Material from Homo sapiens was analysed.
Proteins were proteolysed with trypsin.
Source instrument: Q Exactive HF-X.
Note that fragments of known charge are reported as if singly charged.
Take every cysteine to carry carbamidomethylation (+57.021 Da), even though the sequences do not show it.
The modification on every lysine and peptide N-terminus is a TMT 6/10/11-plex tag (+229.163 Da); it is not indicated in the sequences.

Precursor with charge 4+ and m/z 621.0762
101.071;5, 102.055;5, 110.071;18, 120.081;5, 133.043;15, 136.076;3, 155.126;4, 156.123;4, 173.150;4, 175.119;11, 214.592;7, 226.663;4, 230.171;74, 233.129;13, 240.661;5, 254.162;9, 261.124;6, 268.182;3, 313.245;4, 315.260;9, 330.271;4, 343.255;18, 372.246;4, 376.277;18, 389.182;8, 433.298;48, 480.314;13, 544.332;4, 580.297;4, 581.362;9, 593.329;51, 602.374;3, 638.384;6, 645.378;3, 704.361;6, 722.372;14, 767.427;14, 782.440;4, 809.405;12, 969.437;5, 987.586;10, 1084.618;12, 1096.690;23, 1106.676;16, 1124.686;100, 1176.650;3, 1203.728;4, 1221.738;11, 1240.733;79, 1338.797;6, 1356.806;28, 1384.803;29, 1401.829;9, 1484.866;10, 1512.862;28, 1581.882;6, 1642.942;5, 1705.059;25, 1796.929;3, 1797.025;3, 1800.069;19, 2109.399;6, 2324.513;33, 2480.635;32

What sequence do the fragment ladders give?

Precursor: m/z 621.0762; charge: 4+; neutral mass: 2480.276 Da.

y series, read from the C-terminus, beginning at water plus a proton (19.018):
y1 376.277: +357.259 = K(+229.16)
y2 433.298: +57.021 = G
y3 593.329: +160.031 = C(+57.02)
y4 722.372: +129.043 = E
y5 809.405: +87.033 = S
y6 969.437: +160.032 = C(+57.02)
The whole peptide (MH+) lies 1511.85 above the last y ion, matching an unresolved gap

b series, reading in from the N-terminus, initial value a proton (1.007):
b1 343.255: +342.248 = L/I with the terminal +229.16
b2 480.314: +137.059 = H
b3 581.362: +101.048 = T
b4 638.384: +57.022 = G
b5 767.427: +129.043 = E
b6 1124.686: +357.259 = K(+229.16)
b7 1221.738: +97.052 = P
b8 1384.803: +163.065 = Y
b9 1512.862: +128.059 = Q

This spectrum was matched to IHTGEKPYQCSECGK, which has a computed mass of 2480.276 Da. The mass differences alone cannot distinguish L from I.

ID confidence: very high, 99%
Labelled peaks:
* 101.071 = imm(Q)
* 102.055 = imm(E)
* 110.071 = imm(H)
* 133.043 = imm(C(cam))
* 136.076 = imm(Y)
* 230.171 = intact tag
* 233.129 = PY-CO internal
* 240.661 = b2^2
* 261.124 = PY internal
* 315.260 = a1
* 343.255 = b1
* 376.277 = y1
* 389.182 = PYQ internal
* 433.298 = y2
* 480.314 = b2
* 544.332 = GEK internal
* 581.362 = b3
* 593.329 = y3
* 602.374 = b7-H2O^2
* 638.384 = b4
* 645.378 = TGEK internal
* 704.361 = y4-H2O
* 722.372 = y4
* 767.427 = b5
* 809.405 = y5
* 969.437 = y6
* 1096.690 = a6
* 1106.676 = b6-H2O
* 1124.686 = b6
* 1203.728 = b7-H2O
* 1221.738 = b7
* 1356.806 = a8
* 1384.803 = b8
* 1484.866 = a9
* 1512.862 = b9